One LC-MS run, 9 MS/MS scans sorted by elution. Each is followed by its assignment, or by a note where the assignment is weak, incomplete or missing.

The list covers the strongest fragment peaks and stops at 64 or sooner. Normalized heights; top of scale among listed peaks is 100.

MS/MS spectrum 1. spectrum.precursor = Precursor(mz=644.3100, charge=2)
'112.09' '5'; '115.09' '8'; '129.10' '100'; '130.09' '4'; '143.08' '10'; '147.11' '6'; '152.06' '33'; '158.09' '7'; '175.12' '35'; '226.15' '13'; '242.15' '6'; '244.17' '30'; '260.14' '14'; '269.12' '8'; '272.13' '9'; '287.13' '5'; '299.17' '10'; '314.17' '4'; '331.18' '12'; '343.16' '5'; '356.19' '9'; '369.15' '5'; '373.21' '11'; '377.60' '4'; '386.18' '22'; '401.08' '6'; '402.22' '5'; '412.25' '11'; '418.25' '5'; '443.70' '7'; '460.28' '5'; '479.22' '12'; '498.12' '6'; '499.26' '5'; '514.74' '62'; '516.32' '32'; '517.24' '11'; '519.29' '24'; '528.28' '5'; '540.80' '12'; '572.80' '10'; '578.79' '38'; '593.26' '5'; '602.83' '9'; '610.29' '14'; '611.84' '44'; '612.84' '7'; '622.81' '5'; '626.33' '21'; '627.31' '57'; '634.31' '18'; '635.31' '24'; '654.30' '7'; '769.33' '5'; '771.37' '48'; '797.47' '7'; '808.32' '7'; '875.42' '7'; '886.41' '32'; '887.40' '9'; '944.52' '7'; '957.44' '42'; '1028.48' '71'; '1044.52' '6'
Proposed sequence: MKAADHDSSVAR 99%
Intensity explained: 46% | Species: Akkermansia muciniphila | Neutral mass: 1286.605 Da
Fragment ions: 175.12 = y1 | 519.29 = y5 | 634.31 = y6 | 771.37 = y7 | 886.41 = y8 | 443.70 = y8 2+ | 957.44 = y9 | 479.22 = y9 2+ | 1028.48 = y10 | 514.74 = y10 2+ | 578.79 = y11 2+ | 260.14 = b2 | 331.18 = b3 | 402.22 = b4 | 517.24 = b5 | 654.30 = b6 | 769.33 = b7 | 158.09 = y1-NH3 | 635.31 = precursor-H2O 2+ | 115.09 = int AA-CO | 143.08 = int AA | 112.09 = R-NH3 immonium

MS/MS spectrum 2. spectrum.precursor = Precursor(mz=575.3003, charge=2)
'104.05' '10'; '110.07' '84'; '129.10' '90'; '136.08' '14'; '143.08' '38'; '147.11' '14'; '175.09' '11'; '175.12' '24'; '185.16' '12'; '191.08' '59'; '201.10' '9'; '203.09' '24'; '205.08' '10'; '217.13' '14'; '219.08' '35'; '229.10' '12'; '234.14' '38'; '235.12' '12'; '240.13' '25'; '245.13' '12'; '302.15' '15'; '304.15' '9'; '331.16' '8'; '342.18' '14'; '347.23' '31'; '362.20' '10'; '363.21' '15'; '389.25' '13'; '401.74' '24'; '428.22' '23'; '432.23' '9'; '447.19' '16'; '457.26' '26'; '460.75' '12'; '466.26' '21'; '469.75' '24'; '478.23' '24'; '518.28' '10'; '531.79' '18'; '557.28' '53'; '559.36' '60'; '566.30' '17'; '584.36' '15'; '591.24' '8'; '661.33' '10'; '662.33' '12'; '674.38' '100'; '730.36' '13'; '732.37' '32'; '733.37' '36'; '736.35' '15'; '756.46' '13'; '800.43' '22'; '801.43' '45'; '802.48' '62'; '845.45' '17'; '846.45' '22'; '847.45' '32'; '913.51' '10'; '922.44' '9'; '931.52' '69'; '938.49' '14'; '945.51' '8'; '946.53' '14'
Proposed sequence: SMEKDGLLTR 99%
Intensity explained: 35% | Species: Akkermansia muciniphila | Neutral mass: 1148.586 Da
Fragment ions: 175.12 = y1 | 389.25 = y3 | 559.36 = y5 | 674.38 = y6 | 802.48 = y7 | 401.74 = y7 2+ | 931.52 = y8 | 466.26 = y8 2+ | 531.79 = y9 2+ | 219.08 = b2 | 913.51 = y8-H2O | 457.26 = y8-H2O 2+ | 191.08 = a2 | 566.30 = precursor-H2O 2+ | 104.05 = M immonium
Another precursor seems to contribute: MAVIAQTQER [z=2] - 203.09 = b2 | 302.15 = b3 | 661.33 = y5 | 732.37 = y6 | 845.45 = y7

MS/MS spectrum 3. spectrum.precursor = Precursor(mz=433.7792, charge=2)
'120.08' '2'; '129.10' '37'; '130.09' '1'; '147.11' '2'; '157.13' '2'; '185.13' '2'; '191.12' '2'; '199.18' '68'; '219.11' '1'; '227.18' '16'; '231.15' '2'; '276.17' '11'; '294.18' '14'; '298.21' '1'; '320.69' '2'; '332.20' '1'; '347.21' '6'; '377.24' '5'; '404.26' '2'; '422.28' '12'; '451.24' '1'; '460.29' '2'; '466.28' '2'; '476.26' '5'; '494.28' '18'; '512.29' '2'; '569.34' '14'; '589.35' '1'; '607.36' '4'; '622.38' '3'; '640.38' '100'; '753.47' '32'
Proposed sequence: IIAFKFK 99%
Intensity explained: 95% | Species: Akkermansia muciniphila | Neutral mass: 865.544 Da
Fragment ions: 147.11 = y1 | 294.18 = y2 | 422.28 = y3 | 569.34 = y4 | 640.38 = y5 | 320.69 = y5 2+ | 753.47 = y6 | 377.24 = y6 2+ | 227.18 = b2 | 298.21 = b3 | 129.10 = y1-H2O | 130.09 = y1-NH3 | 276.17 = y2-H2O | 404.26 = y3-H2O | 199.18 = a2 | 157.13 = int IA-CO | 185.13 = int IA | 191.12 = int AF-CO | 219.11 = int AF | 332.20 = int IAF | 347.21 = int AFK | 460.29 = int IAFK | 494.28 = int AFKF | 120.08 = F immonium

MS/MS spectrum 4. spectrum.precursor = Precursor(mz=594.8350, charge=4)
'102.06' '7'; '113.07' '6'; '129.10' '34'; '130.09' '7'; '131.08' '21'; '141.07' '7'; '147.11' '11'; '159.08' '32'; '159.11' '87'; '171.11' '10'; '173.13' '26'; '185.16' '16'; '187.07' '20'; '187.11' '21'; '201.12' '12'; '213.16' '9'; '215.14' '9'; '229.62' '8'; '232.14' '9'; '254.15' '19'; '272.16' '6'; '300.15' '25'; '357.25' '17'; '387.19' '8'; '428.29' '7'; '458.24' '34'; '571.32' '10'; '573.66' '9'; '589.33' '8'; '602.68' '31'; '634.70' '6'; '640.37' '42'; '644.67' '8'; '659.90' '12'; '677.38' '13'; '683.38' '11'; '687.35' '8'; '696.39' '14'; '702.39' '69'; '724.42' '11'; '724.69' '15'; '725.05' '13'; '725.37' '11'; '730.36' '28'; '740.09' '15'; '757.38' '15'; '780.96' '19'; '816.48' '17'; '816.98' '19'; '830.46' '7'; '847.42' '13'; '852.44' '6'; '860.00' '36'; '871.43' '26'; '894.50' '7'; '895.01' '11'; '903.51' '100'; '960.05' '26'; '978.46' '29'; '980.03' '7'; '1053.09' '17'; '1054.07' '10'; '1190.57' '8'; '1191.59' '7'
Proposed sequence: ASLGEISSALEKHFGRHKAPIK 99%
Intensity explained: 60% | Species: Akkermansia muciniphila | Neutral mass: 2375.311 Da
Fragment ions: 147.11 = y1 | 357.25 = y3 | 428.29 = y4 | 659.90 = y11 2+ | 724.42 = y12 2+ | 780.96 = y13 2+ | 816.48 = y14 2+ | 860.00 = y15 2+ | 573.66 = y15 3+ | 903.51 = y16 2+ | 602.68 = y16 3+ | 960.05 = y17 2+ | 640.37 = y17 3+ | 683.38 = y18 3+ | 1053.09 = y19 2+ | 702.39 = y19 3+ | 740.09 = y20 3+ | 159.08 = b2 | 272.16 = b3 | 129.10 = y1-H2O | 130.09 = y1-NH3 | 894.50 = y16-H2O 2+ | 141.07 = b2-H2O | 254.15 = b3-H2O | 131.08 = a2 | 171.11 = int LG | 173.13 = int SL-CO | 187.07 = int GE | 201.12 = int SL | 300.15 = int LGE | 387.19 = int SLGE | 102.06 = E immonium | 816.98 = y14 2+ isotope
Another precursor seems to contribute: SVEENLARFQAMKNGEIPEGR [z=4] - 187.11 = b2 | 232.14 = y2 | 458.24 = y4 | 571.32 = y5 | 757.38 = y7 | 871.43 = y8

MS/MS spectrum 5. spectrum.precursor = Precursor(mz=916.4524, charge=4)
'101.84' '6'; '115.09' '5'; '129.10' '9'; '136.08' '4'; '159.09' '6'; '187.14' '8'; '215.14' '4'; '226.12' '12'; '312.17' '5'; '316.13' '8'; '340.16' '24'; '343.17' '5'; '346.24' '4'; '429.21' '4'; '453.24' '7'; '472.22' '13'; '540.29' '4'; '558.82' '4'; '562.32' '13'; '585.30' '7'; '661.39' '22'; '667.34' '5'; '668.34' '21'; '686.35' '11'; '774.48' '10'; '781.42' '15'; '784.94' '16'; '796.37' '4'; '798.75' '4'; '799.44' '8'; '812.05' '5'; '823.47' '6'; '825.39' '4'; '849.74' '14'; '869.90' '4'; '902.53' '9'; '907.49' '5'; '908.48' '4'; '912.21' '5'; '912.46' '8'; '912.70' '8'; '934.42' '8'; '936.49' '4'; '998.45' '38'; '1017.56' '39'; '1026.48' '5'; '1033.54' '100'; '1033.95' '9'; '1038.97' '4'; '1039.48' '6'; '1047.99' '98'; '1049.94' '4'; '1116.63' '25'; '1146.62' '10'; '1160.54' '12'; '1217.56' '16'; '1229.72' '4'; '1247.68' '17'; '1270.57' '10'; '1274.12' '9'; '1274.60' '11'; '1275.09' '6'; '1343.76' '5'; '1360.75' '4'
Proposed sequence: TLSSGRASYSMEPSHFEQVPQNLVDQIVSEKAK 90%
Intensity explained: 61% | Species: Akkermansia muciniphila | Neutral mass: 3661.780 Da
Fragment ions: 346.24 = y3 | 562.32 = y5 | 661.39 = y6 | 774.48 = y7 | 902.53 = y8 | 1017.56 = y9 | 1116.63 = y10 | 558.82 = y10 2+ | 1229.72 = y11 | 1343.76 = y12 | 784.94 = y14 2+ | 215.14 = b2 | 1270.57 = b12 | 796.37 = b15 2+ | 869.90 = b16 2+ | 934.42 = b17 2+ | 998.45 = b18 2+ | 1047.99 = b19 2+ | 1160.54 = b21 2+ | 1217.56 = b22 2+ | 812.05 = b22 3+ | 1274.12 = b23 2+ | 849.74 = b23 3+ | 129.10 = y1-H2O | 585.30 = b6-NH3 | 1038.97 = b19-H2O 2+ | 1039.48 = b19-NH3 2+ | 187.14 = a2 | 912.21 = precursor-NH3 4+ | 226.12 = int PQ | 340.16 = int PQN | 453.24 = int QVPQ | 667.34 = int PQNLVD | 136.08 = Y immonium | 912.46 = precursor-NH3 4+ isotope | 912.70 = precursor-NH3 4+ 2nd isotope
Another precursor seems to contribute: GVWEITLPPDALAHGQK [z=2] - 343.17 = b3 | 472.22 = b4 | 540.29 = y5 | 686.35 = b6 | 799.44 = b7 | 936.49 = y9 | 1033.54 = y10 | 1146.62 = y11 | 1247.68 = y12

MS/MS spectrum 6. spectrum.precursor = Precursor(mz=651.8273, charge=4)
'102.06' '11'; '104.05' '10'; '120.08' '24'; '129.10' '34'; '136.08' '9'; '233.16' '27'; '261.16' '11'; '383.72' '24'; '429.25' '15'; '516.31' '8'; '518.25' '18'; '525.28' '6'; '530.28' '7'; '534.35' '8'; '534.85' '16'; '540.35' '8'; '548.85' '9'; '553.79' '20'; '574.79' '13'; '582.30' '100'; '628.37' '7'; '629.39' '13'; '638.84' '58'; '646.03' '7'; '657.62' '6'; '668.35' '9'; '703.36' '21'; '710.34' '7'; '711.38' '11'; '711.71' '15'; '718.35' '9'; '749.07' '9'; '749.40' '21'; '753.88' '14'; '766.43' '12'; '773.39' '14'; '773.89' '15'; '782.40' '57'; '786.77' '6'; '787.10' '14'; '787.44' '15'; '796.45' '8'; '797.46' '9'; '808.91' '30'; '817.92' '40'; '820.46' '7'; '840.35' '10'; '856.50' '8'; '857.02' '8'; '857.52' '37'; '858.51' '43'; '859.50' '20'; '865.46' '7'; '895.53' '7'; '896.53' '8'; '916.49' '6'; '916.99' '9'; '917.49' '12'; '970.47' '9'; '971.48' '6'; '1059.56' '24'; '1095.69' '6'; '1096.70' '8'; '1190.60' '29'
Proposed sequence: LFGFDYNIAGTEIGGPADYRGSRK 90%
Intensity explained: 52% | Species: Akkermansia muciniphila | Neutral mass: 2603.280 Da
Fragment ions: 766.43 = y6 | 383.72 = y6 2+ | 525.28 = y9 2+ | 553.79 = y10 2+ | 582.30 = y11 2+ | 638.84 = y12 2+ | 703.36 = y13 2+ | 782.40 = y15 2+ | 817.92 = y16 2+ | 261.16 = b2 | 970.47 = b8 | 129.10 = y1-H2O | 749.40 = y6-NH3 | 773.39 = y15-H2O 2+ | 773.89 = y15-NH3 2+ | 808.91 = y16-H2O 2+ | 865.46 = y17-H2O 2+ | 840.35 = b7-NH3 | 233.16 = a2 | 102.06 = E immonium | 120.08 = F immonium | 136.08 = Y immonium

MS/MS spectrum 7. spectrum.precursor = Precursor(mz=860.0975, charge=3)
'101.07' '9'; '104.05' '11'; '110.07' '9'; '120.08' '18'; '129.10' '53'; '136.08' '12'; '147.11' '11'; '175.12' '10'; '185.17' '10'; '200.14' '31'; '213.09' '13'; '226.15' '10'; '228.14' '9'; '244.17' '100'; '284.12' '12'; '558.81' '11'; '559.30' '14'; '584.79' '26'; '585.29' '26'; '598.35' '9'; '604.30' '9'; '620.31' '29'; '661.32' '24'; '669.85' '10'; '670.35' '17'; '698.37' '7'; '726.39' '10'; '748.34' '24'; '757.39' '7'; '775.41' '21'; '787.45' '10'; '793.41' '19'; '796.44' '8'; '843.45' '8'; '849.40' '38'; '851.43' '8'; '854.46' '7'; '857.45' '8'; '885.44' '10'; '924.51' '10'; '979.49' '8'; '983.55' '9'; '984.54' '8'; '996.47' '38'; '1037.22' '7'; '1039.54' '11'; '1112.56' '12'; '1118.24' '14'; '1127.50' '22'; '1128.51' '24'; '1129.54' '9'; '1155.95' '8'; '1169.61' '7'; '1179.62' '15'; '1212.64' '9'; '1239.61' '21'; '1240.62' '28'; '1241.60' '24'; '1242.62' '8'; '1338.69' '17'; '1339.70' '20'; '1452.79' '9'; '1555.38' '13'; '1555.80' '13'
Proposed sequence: KLGLDAPTGADEAVLMFTSGSSGEPK 99%
Intensity explained: 58% | Species: Akkermansia muciniphila | Neutral mass: 2577.271 Da
Fragment ions: 147.11 = y1 | 244.17 = y2 | 604.30 = y6 | 661.32 = y7 | 748.34 = y8 | 849.40 = y9 | 996.47 = y10 | 1127.50 = y11 | 598.35 = b6 | 796.44 = b8 | 924.51 = b10 | 1039.54 = b11 | 584.79 = b12 2+ | 1239.61 = b13 | 620.31 = b13 2+ | 1338.69 = b14 | 669.85 = b14 2+ | 726.39 = b15 2+ | 129.10 = y1-H2O | 226.15 = y2-H2O | 979.49 = b20-NH3 2+ | 284.12 = int DAP | 104.05 = M immonium | 120.08 = F immonium | 1128.51 = y11 isotope | 1240.62 = b13 isotope | 1339.70 = b14 isotope

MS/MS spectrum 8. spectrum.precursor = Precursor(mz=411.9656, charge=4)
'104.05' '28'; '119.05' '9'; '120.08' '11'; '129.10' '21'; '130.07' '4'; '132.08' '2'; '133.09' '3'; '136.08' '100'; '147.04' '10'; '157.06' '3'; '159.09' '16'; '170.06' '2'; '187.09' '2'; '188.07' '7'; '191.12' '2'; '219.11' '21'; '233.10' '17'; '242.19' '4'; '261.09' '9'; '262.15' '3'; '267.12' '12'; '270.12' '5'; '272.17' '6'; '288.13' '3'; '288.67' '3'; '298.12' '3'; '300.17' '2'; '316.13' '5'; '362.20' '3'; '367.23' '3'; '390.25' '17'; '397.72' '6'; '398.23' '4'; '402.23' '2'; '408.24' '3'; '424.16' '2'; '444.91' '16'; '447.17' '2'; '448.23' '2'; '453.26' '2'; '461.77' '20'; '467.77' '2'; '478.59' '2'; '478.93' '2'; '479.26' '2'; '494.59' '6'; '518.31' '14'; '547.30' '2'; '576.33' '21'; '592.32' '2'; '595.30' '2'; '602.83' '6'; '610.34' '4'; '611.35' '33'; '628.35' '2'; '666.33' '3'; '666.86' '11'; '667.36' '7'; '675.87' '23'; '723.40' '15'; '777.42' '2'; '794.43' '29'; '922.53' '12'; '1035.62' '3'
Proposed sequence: YMEWLKAFWSRK 99%
Intensity explained: 82% | Species: Akkermansia muciniphila | Neutral mass: 1643.833 Da
Fragment ions: 390.25 = y3 | 576.33 = y4 | 288.67 = y4 2+ | 723.40 = y5 | 362.20 = y5 2+ | 794.43 = y6 | 397.72 = y6 2+ | 922.53 = y7 | 461.77 = y7 2+ | 1035.62 = y8 | 518.31 = y8 2+ | 611.35 = y9 2+ | 675.87 = y10 2+ | 494.59 = y11 3+ | 424.16 = b3 | 129.10 = y1-H2O | 453.26 = y7-NH3 2+ | 666.86 = y10-H2O 2+ | 667.36 = y10-NH3 2+ | 267.12 = a2 | 191.12 = int AF-CO | 219.11 = int AF | 233.10 = int ME-CO | 242.19 = int LK | 261.09 = int ME | 272.17 = int WL-CO | 288.13 = int EW-CO | 298.12 = int EW-H2O | 300.17 = int WL | 316.13 = int EW | 447.17 = int MEW | 104.05 = M immonium | 120.08 = F immonium | 136.08 = Y immonium | 159.09 = W immonium

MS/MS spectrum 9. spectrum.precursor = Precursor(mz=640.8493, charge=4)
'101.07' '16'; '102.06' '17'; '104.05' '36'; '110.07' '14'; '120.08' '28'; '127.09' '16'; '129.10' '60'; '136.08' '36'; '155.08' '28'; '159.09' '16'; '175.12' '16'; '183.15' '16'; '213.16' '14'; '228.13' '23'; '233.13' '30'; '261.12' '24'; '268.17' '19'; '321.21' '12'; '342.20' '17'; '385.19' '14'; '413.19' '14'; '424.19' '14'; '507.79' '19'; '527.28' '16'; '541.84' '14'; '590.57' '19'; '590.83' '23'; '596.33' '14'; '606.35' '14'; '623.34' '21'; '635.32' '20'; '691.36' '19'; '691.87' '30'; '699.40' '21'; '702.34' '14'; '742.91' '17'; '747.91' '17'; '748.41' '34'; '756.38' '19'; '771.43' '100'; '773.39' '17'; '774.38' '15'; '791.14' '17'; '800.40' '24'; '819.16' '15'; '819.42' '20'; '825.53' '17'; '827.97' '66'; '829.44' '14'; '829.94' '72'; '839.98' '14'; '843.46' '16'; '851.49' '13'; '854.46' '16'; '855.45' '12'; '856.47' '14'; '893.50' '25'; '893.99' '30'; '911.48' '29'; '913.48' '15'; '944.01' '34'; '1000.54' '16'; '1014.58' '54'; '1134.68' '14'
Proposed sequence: VPSKEEIAPIVNEQLIVEFYSR 60%
Neutral mass: 2559.368 Da
Fragment ions: 175.12 = y1 | 800.40 = y6 | 913.48 = y7 | 854.46 = b8 | 101.07 = Q immonium | 102.06 = E immonium | 120.08 = F immonium | 136.08 = Y immonium

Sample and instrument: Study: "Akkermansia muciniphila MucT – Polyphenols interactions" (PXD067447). The sample material stems from Akkermansia muciniphila ATCC BAA-835. Sample conditions: strain: MucT (ATCC BAA-835); material: cells; medium: basal medium; treatment: vehicle control; time: 12 h. The proteins underwent trypsin digestion. Instrument: Orbitrap Exploris 480; fragmentation: HCD.